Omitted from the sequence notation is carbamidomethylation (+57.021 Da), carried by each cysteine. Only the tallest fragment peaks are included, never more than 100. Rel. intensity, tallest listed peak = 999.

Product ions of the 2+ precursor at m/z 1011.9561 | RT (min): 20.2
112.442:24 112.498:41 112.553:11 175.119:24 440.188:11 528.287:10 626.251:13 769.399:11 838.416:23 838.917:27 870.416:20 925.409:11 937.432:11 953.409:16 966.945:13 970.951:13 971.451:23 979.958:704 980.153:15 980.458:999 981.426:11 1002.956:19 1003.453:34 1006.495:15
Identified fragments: y1 +R (175.119); y6 (528.287); y9 +GPS (769.399); y19²⁺ (870.416); b4 (440.188); b6 +GE (626.251); b10 (953.409); y19-CH4SO²⁺ (838.416); a10 (925.409); parent-CH4SO²⁺ (979.958); parent-H2O²⁺ (1002.956); parent-NH3²⁺ (1003.453); y19-CH4SO²⁺ iso1 (838.917); parent-CH4SO²⁺ iso1 (980.458)
Call: [Gln->pyro-Glu]-QGDRGEAGAQGPM[Oxidation]GPSGPAGAR (strong)
Modifications: cyclisation to pyroglutamate on the N-terminus and oxidation on M13
Intensity explained: 92%
Bonds covered: 7 of 21
Protein match: Collagen alpha-1(II) chain (COL2A1, P02458)
Protein's organism: Homo sapiens
Stretches of unproven order: Q1-D3, G5-E6, A7-Q10, G11-M13, G14-S16, G17-A21

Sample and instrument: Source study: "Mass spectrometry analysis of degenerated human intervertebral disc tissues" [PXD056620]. The sample under study is from Homo sapiens. Recorded for this sample: material: intervertebral disc; clinical group: degenerative disc disease. Proteins were subjected to digestion with trypsin. MS2 spectra: HCD, acquired on Q Exactive HF.